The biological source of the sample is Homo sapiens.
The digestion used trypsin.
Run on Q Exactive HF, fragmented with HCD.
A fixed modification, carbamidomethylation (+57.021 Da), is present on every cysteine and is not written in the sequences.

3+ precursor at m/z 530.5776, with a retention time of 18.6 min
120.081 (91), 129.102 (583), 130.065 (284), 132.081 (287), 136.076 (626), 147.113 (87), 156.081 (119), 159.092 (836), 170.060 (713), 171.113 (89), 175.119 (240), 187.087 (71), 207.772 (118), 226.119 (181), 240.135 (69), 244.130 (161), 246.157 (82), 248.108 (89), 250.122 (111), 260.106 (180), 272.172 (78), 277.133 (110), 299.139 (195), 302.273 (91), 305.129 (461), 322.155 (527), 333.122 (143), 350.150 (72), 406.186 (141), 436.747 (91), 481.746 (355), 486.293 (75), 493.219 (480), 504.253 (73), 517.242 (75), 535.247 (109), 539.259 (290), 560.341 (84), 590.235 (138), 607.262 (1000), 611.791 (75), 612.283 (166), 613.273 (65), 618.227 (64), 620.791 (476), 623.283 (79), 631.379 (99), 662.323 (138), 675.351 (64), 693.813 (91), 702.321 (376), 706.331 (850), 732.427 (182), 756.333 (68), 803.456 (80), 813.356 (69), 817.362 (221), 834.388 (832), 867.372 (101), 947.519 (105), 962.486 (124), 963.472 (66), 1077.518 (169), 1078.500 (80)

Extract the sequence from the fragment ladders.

From precursor m/z 530.5776 and charge 3+, the neutral mass comes to 1588.711 Da.

For the y series, read from the C-terminus and start from water plus a proton (19.018):
y1 175.119: +156.101 = R
y2 246.157: +71.038 = A
y3 406.186: +160.029 = C(+57.02)
y4 493.219: +87.033 = S
y5 607.262: +114.043 = N
y6 706.331: +99.069 = V
y7 834.388: +128.057 = Q
y8 962.486: +128.098 = K
y9 1077.518: +115.032 = D
From the last y ion to the whole peptide (MH+): 512.20 = a gap that this step does not resolve

The b ladder begins at 1.007 (a proton) and is read from the N-terminus:
b2 350.150: +349.143 = maybe W + Y; order not shown
b(n) 756.333: +406.183 = a gap that this step does not resolve

The complement of y 1077.518 lies 163.06 from b 350.150: Y

That gives <gap 349.143>YDKQVNSCAR; these steps do not settle the rest.

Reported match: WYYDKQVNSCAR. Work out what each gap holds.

The gap of 349.143 is WY, calculated 349.143.
The peptide's calculated mass is 1588.709 Da.

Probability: 99%
What each peak is:
136.08 → Y immonium
159.09 → W immonium
175.12 → y1
244.13 → int(DK)
246.16 → y2
322.16 → a2
350.15 → b2
406.19 → y3
481.75 → y8++
493.22 → y4
535.25 → int(YDKQ)
539.26 → y9++
590.24 → y5-NH3
607.26 → y5
611.79 → y10-H2O++
612.28 → y10-NH3++
620.79 → y10++
693.81 → y11-NH3++
702.32 → y11++
706.33 → y6
756.33 → b5
817.36 → y7-NH3
834.39 → y7
867.37 → b6-NH3
962.49 → y8
1077.52 → y9